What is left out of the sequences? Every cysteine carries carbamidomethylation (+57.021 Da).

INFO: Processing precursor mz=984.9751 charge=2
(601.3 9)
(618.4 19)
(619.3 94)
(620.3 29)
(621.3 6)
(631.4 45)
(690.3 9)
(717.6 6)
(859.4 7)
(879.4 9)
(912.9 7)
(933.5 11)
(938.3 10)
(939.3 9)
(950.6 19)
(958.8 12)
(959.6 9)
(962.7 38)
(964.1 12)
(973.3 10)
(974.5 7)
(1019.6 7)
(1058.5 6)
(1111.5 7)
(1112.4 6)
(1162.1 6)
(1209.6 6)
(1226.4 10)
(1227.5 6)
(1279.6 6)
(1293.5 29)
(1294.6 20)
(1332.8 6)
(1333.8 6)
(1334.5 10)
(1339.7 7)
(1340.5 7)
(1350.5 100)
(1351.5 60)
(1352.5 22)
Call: NPYALAIDYEEAPPMFK
Assignment confidence: high, 90%
Calculated mass: 1967.9339 Da; Mass error: +0.9 ppm; Backbone bonds with an ion: 6 of 16; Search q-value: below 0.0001; Residues the ladder does not order: N1-P2, Y3-A6, Y9-E11, P13-K17
Peak assignments: {"y(5)": 619.3, "y(6)": 690.3, "y(9)": 1111.5, "y(10)": 1226.4, "y(11)": 1339.7, "y(15)(2+)": 879.4, "b(11)": 1279.6, "b(12)": 1350.5, "y(5)-H2O": 601.3, "y(10)-NH3": 1209.6, "b(12)-H2O": 1332.8, "y(5) M+1": 620.3, "y(9) M+1": 1112.4, "y(10) M+1": 1227.5, "b(12) M+1": 1351.5}

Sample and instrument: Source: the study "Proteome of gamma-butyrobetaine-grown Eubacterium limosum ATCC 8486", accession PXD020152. The material is from Eubacterium limosum. Sample conditions: strain: ATCC 8486; genome: CP019962.1; material: cells; treatment: gamma-butyrobetaine as growth substrate; dose: 50 mM; medium: defined anaerobic low salt medium. Proteins were cut into peptides with trypsin. The instrument was Orbitrap Fusion. Fragment tolerance: 0.5 m/z.